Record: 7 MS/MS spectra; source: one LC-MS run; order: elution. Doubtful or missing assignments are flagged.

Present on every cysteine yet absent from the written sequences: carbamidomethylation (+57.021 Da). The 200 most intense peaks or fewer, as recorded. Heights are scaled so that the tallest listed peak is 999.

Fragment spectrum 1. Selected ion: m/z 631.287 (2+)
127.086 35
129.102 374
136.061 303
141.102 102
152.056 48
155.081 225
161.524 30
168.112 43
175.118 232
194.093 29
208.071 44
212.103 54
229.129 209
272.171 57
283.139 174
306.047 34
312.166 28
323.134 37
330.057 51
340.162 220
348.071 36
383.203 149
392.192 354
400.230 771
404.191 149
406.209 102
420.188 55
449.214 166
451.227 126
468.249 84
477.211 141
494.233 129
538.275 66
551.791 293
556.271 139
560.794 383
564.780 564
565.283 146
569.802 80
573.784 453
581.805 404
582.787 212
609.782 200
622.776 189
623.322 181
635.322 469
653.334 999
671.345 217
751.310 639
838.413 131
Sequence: unknown
Observed mass: 1260.559 Da

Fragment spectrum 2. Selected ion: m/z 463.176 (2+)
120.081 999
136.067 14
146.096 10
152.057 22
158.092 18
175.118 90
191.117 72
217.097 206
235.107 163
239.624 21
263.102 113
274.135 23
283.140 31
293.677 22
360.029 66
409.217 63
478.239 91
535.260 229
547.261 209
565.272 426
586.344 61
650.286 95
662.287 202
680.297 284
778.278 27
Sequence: FDSS[+79.9663]FSR
Match probability: 95%
Other possibilities: none
Theoretical neutral mass: 924.3379 Da
Intensity explained: 65%
Organism: Homo sapiens
Observed mass: 924.337 Da
Labelled peaks: 120.081 [imm F], 565.272 [y5-H3PO4], 680.297 [y6-H3PO4], 235.107 [a2], 263.102 [b2], 478.239 [y4-H3PO4], 175.118 [y1], 409.217 [y3], 283.140 [y5-H3PO4²⁺], 778.278 [y6], 239.624 [y4-H3PO4²⁺], 158.092 [y1-NH3]

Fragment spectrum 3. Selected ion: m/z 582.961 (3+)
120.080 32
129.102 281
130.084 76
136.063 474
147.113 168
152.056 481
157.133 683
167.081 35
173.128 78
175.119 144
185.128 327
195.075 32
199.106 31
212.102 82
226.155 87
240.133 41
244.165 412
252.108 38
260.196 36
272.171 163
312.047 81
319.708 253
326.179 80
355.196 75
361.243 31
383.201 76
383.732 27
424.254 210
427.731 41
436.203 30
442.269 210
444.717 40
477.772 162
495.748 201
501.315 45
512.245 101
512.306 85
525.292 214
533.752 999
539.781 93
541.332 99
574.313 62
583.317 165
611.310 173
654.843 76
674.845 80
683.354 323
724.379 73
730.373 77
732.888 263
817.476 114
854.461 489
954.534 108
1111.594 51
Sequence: unknown
Observed mass: 1745.861 Da

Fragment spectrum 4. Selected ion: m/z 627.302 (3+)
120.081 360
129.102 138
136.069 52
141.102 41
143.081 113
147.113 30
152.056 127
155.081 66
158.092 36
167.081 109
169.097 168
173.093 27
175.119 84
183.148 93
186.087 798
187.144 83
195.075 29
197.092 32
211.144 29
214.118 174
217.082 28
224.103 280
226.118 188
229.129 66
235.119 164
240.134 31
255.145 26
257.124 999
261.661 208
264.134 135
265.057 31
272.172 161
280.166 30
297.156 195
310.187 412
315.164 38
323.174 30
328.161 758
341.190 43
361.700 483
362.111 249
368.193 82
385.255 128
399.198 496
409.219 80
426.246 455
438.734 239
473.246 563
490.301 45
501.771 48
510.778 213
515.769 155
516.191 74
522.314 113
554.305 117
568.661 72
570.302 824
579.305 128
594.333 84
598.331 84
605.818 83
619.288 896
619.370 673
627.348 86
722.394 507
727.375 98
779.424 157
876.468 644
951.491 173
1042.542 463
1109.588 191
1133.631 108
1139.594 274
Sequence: KS[+79.9663]EDFVKDSELHLPR
Match probability: 35%
Other possibilities: other (65%)
Observed mass: 1878.884 Da
Labelled peaks: 120.081 [imm F], 261.661 [y4²⁺], 272.172 [y2], 385.255 [y3], 522.314 [y4], 175.119 [y1], 158.092 [y1-NH3], 255.145 [y2-NH3]

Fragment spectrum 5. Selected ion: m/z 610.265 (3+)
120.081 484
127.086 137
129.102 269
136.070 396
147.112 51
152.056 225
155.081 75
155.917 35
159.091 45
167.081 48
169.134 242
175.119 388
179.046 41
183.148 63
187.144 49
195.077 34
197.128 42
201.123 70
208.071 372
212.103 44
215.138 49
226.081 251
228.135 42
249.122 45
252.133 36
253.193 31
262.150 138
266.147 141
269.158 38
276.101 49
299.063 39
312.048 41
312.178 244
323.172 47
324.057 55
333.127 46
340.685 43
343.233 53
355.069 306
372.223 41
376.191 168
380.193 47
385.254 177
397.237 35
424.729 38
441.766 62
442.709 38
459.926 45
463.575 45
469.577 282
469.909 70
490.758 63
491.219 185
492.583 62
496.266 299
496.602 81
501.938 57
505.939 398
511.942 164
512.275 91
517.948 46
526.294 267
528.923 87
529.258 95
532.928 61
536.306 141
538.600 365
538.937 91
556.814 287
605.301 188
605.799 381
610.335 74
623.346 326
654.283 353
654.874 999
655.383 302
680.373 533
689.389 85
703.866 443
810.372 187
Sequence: FAFS[+79.9663]SEDEGVGPGPAGPK
Match probability: 55%
Other possibilities: FAFSS[+79.9663]EDEGVGPGPAGPK (35%)
The peaks do not settle the modification site.
Organism: Homo sapiens
Observed mass: 1827.773 Da
Labelled peaks (top candidate): 680.373 [y8], 120.081 [imm F], 623.346 [y7], 129.102 [y1-H2O], 526.294 [y6], 312.178 [y7²⁺], 605.301 [y13²⁺], 147.112 [y1], 340.685 [y8²⁺], 372.223 [y4]

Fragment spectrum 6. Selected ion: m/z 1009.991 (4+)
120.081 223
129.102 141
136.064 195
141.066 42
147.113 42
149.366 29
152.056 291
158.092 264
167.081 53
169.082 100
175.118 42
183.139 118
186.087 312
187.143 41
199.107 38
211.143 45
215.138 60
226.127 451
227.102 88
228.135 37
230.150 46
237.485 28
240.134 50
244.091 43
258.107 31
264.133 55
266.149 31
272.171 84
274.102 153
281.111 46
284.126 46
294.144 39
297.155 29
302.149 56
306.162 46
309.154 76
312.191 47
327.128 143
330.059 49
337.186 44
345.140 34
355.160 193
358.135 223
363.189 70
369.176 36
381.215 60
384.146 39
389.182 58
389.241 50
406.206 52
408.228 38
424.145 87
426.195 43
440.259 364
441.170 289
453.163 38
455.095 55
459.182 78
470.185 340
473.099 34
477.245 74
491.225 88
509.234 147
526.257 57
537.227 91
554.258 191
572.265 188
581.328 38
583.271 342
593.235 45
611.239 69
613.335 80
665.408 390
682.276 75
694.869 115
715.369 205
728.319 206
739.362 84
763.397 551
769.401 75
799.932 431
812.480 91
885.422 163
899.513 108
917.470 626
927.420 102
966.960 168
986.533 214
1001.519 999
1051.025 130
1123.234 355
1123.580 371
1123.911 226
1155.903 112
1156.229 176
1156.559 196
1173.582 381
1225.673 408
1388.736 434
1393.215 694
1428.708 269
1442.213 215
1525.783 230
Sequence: NAGDTLPQEDLPLTKPEMFENPLYGS[+79.9663]LSSFPKPAPR
Match probability: 90%
Other possibilities: none
Theoretical neutral mass: 4035.9329 Da
Intensity explained: 50%
Organism: Homo sapiens
Observed mass: 4035.935 Da
Labelled peaks: 1393.215 [y25-H3PO4²⁺], 1388.736 [y13-H3PO4], 799.932 [y15-H3PO4²⁺], 1225.673 [y12-H3PO4], 665.408 [y6], 1173.582 [y21-H3PO4²⁺], 440.259 [y4], 583.271 [int(PQEDL)], 470.185 [int(PQED)], 186.087 [b2], 441.170 [b5-H2O], 158.092 [a2], 120.081 [imm F], 358.135 [b4], 1442.213 [y25²⁺], 986.533 [y9], 1156.559 [y30³⁺ iso2], 355.160 [int(PQE)], 554.258 [b6-H2O], 572.265 [b6], 1156.229 [y30³⁺ iso1], 966.960 [b18-H2O²⁺], 274.102 [int(GDT)], 694.869 [y13-H3PO4²⁺], 1155.903 [y30³⁺], 899.513 [y8], 812.480 [y7], 227.102 [int(PE)], 272.171 [y2], 613.335 [y12-H3PO4²⁺], 459.182 [b5], 215.138 [int(TL)], 312.191 [int(TLP)], 230.150 [int(TK)], 211.143 [int(LP)], 244.091 [int(EN)], 175.118 [y1], 187.143 [int(TL-CO)], 199.107 [int(PE-CO)], 345.140 [int(AGDT)], 266.149 [int(PAP)], 258.107 [int(QE)]

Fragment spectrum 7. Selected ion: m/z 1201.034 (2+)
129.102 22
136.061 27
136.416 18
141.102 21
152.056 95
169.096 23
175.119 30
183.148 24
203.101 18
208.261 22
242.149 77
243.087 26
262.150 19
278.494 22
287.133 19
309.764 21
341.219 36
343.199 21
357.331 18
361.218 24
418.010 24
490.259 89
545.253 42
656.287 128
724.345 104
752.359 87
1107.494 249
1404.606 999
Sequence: LQTTDNLLPMS[+79.9663]PEEFDEVSR
Match probability: 90%
Other possibilities: none
Theoretical neutral mass: 2400.0556 Da
Intensity explained: 77%
Organism: Homo sapiens
Observed mass: 2400.053 Da
Labelled peaks: 1404.606 [y12-H3PO4], 1107.494 [y9], 656.287 [b6-NH3], 490.259 [y4], 752.359 [y6], 242.149 [b2], 341.219 [int(NLL)], 175.119 [y1], 361.218 [y3], 343.199 [b3], 262.150 [y2], 203.101 [int(TT)]

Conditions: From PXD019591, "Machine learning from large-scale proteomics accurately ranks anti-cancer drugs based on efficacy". Organism(s): Homo sapiens. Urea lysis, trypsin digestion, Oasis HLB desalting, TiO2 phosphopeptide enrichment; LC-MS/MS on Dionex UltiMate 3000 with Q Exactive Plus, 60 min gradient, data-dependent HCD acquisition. Conditions of this sample: material: cancer cell line. Proteins were digested with trypsin. Recorded on Q Exactive Plus.